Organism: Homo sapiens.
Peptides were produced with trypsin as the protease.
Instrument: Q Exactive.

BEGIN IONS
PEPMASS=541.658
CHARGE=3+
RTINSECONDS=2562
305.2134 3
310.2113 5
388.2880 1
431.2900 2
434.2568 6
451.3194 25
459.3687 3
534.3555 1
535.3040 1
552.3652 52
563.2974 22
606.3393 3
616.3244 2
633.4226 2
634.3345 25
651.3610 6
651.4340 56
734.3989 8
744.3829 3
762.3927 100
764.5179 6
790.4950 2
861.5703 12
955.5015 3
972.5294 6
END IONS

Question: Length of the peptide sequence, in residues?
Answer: 9 residues long.

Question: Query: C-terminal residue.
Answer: Lysine (K).

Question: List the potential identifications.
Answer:
- [TMTpro]-EEAQPIVTK[TMTpro]: very high, 99%

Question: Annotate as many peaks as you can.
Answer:
| m/z | ion |
|---|---|
| 451.3194 | y1 +K[TMTpro] |
| 552.3652 | y2 +T |
| 651.4340 | y3 +V |
| 764.5179 | y4 +I |
| 861.5703 | y5 +P |
| 431.2900 | y5++ |
| 434.2568 | b1 +[TMTpro]-E |
| 563.2974 | b2 +E |
| 634.3345 | b3 +A |
| 762.3927 | b4 +Q |
| 972.5294 | b6 +PI |
| 534.3555 | y2-H2O |
| 633.4226 | y3-H2O |
| 616.3244 | b3-H2O |
| 744.3829 | b4-H2O |
| 955.5015 | b6-NH3 |
| 535.3040 | a2 |
| 606.3393 | a3 |
| 734.3989 | a4 |
| 310.2113 | int PIV |
| 305.2134 | whole tag |

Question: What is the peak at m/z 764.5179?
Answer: The ion y4 gives the peak at m/z 764.5179; it corresponds to the last 4 residues (IVTK), charge 1+.

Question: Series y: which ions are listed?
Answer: y1, y2, y3, y4 and y5.